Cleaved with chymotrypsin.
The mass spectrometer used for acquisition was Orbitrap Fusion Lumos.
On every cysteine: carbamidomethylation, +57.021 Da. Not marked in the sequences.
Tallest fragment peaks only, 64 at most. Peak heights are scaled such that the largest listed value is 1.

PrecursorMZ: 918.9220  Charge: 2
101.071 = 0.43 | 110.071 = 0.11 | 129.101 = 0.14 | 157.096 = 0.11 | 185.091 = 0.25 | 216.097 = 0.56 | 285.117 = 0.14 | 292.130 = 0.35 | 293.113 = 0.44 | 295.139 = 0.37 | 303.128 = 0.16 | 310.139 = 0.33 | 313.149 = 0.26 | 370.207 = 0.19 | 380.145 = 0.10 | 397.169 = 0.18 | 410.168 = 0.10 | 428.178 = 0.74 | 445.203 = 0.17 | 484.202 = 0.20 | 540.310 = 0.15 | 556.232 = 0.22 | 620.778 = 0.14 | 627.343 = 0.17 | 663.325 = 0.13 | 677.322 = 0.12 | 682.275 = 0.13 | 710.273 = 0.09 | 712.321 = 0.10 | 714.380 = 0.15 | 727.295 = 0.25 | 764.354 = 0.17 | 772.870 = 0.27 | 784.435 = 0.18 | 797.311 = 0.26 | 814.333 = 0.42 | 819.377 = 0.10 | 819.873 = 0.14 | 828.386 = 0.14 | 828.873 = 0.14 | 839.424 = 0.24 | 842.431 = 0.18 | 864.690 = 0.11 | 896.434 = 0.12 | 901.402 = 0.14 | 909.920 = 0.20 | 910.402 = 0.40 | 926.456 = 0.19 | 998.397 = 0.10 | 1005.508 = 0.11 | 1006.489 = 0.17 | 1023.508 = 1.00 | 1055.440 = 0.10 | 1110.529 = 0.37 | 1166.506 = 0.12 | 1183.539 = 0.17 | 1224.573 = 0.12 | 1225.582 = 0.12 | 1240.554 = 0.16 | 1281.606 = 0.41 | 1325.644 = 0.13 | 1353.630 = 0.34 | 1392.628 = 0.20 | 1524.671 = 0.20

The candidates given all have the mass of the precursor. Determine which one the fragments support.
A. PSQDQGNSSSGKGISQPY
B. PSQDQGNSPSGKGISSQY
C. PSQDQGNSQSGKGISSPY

The answer is B.

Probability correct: 0.99
Identified fragments: 1023.508 y10 | 428.178 b4 | 216.097 int. SQ | 293.113 y2-NH3 | 101.071 immonium Q | 814.333 b8 | 1281.606 y13 | 910.402 precursor-NH3²⁺ | 295.139 b3-H2O | 1110.529 y11 | 292.130 y2-H2O | 1353.630 b14 | 310.139 y2 | 313.149 b3 | 797.311 b8-NH3 | 727.295 b7 | 185.091 b2 | 839.424 y8 | 556.232 b5 | 1392.628 y14-NH3 | 484.202 y4 | 1524.671 y15 | 909.920 precursor-H2O²⁺ | 926.456 y9 | 370.207 int. PSGK | 397.169 y3 | 1183.539 b12 | 764.354 b16²⁺ | 1006.489 y10-NH3 | 1240.554 b13 | 303.128 int. SSQ | 540.310 int. PSGKGI | 819.873 b17-NH3²⁺ | 828.386 b17²⁺ | 620.778 b13²⁺ | 285.117 int. SSQ-H2O | 1325.644 a14 | 1225.582 y12 13C | 1224.573 y12 | 1166.506 b12-NH3 | 677.322 b14²⁺ | 157.096 a2 | 1005.508 y10-H2O | 380.145 y3-NH3 | 712.321 b15-NH3²⁺ | 410.168 b4-H2O | 1055.440 b11 | 819.377 b17-H2O²⁺ | 710.273 b7-NH3